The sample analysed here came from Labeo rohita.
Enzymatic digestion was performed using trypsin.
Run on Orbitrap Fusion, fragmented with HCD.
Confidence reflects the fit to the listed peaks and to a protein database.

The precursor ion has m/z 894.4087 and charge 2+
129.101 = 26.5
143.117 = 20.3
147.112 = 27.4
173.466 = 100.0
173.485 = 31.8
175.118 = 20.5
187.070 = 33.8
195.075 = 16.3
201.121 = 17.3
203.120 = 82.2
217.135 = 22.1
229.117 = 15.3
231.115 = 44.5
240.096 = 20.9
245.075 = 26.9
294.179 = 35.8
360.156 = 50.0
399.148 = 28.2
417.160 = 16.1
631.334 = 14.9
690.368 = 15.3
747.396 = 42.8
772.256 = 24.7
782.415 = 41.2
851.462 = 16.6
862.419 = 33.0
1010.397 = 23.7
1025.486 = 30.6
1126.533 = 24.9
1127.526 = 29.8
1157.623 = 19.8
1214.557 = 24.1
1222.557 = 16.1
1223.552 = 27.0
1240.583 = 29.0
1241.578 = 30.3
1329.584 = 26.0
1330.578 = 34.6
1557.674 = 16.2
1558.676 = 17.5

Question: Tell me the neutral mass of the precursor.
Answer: The m/z less the proton mass (1.00728), all multiplied by 2, is 1786.803 Da.

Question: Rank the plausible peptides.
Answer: MVEVDSGIQQDYEFK
Confidence: 0.99

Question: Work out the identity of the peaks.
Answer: y1 = 147.112, y2 = 294.179, y9 = 1127.526, y10 = 1214.557, y11 = 1329.584, b2 = 231.115, b3 = 360.156, y1-H2O = 129.101, a2 = 203.120, y11 isotope = 1330.578

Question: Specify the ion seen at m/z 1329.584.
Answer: The peak at m/z 1329.584 is assigned to y11, which represents the last 11 residues (DSGIQQDYEFK), charge 1+.

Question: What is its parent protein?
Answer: Lamin-B2 (ROHU_007021, A0A498MLY2), residues 225 to 239 (not unique: other genes encoding it, 1).